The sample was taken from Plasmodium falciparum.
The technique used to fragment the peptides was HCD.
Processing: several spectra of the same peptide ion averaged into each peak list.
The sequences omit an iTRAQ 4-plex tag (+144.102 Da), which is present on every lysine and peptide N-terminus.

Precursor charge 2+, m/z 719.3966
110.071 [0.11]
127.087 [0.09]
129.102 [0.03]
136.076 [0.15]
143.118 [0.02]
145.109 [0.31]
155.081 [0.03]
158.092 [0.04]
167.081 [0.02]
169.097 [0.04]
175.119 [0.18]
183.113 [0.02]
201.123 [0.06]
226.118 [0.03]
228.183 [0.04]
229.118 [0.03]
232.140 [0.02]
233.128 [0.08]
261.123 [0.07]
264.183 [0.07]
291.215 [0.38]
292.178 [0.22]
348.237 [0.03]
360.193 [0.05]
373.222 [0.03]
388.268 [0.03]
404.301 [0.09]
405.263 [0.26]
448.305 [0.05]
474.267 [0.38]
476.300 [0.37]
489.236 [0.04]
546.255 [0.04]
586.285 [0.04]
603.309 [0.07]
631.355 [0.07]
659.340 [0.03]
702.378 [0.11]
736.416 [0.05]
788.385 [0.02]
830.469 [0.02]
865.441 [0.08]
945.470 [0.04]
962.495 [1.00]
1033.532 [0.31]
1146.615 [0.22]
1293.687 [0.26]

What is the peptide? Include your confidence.
FLAPYVEGIER
Chance of being right: 0.99

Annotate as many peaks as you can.
136.076 -> imm. Y, 145.109 -> tag ion, 158.092 -> y1-NH3, 169.097 -> AP internal, 175.119 -> y1, 201.123 -> VE-CO internal, 229.118 -> VE internal, 233.128 -> PY-CO internal, 261.123 -> PY internal, 264.183 -> a1, 292.178 -> b1, 360.193 -> PYV internal, 405.263 -> b2, 448.305 -> a3, 474.267 -> y4, 476.300 -> b3, 489.236 -> PYVE internal, 546.255 -> PYVEG internal, 586.285 -> y5-NH3, 603.309 -> y5, 659.340 -> PYVEGI internal, 702.378 -> y6, 736.416 -> b5, 865.441 -> y7, 945.470 -> y8-NH3, 962.495 -> y8, 1033.532 -> y9, 1146.615 -> y10

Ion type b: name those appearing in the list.
b1, b2, b3 and b5.